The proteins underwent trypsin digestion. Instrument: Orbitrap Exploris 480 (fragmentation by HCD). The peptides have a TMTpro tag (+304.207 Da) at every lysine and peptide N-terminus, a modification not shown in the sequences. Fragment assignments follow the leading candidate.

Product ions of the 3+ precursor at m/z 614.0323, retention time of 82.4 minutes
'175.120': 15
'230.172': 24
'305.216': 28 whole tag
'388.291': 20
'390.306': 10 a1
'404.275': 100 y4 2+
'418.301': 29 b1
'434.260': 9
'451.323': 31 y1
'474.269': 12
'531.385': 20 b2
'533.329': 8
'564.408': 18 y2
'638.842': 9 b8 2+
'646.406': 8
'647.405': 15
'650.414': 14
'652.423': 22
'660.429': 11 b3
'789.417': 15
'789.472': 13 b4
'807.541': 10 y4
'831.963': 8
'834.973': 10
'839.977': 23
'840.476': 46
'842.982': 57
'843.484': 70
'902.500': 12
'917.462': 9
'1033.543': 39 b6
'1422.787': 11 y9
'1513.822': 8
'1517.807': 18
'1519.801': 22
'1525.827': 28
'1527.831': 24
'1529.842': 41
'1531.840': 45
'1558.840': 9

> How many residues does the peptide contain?
Residue count: 10.

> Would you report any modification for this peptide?
Modifications to report: none.

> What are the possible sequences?
LLEEEDSRLK
Chance of being right: 99%

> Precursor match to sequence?
Against the calculated m/z of 614.0272, the error is +8.3 ppm.

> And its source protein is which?
Coiled-coil domain-containing protein 124 (Ccdc124, Q9D8X2), residues 73 to 82.

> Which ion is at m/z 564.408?
At m/z 564.408 the ion is y2, which denotes the last 2 residues (LK), charge 1+.

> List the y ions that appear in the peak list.
y1, y2, y4 and y9.